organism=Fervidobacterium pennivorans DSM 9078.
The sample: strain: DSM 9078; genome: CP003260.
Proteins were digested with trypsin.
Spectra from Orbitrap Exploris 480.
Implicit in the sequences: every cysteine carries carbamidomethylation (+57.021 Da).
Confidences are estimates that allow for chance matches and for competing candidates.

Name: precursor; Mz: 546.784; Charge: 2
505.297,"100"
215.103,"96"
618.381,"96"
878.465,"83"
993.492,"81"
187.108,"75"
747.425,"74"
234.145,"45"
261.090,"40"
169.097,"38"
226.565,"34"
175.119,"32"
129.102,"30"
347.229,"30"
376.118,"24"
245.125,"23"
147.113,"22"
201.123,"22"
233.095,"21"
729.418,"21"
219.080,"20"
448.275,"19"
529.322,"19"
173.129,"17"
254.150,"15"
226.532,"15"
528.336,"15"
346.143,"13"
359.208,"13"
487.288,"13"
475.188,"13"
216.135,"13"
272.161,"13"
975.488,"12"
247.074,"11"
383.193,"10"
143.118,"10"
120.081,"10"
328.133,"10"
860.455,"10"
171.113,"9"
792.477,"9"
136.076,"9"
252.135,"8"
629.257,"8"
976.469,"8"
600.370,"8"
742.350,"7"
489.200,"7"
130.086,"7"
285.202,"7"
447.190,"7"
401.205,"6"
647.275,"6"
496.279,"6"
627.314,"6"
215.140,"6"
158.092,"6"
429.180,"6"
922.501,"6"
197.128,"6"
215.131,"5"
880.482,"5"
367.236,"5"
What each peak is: 129.102 (y1-H2O); 130.086 (y1-NH3); 143.118 (internal IG-CO); 147.113 (y1); 171.113 (internal IG); 173.129 (internal LS-CO); 187.108 (a2); 197.128 (internal TL-H2O); 201.123 (internal LS); 215.103 (b2); 215.140 (internal TL); 216.135 (y2-H2O); 219.080 (internal DM-CO); 233.095 (internal ME-CO); 234.145 (y2); 247.074 (internal DM); 254.150 (internal IGT-H2O); 261.090 (internal ME); 272.161 (internal IGT); 328.133 (b3-H2O); 346.143 (b3); 347.229 (y3); 376.118 (internal DME); 401.205 (internal EIGT); 447.190 (a4); 448.275 (y4); 475.188 (b4); 487.288 (y5-H2O); 489.200 (internal DMEI); 505.297 (y5); 600.370 (y6-H2O); 618.381 (y6); 729.418 (y7-H2O); 747.425 (y7); 860.455 (y8-H2O); 878.465 (y8); 975.488 (y9-H2O); 976.469 (y9-NH3); 993.492 (y9)
Sequences that fit:
1. VDMEIGTLSK (prob. 99%)
Modifications: none
Theoretical neutral mass: 1091.5533 Da
Bonds covered: 9 of 9
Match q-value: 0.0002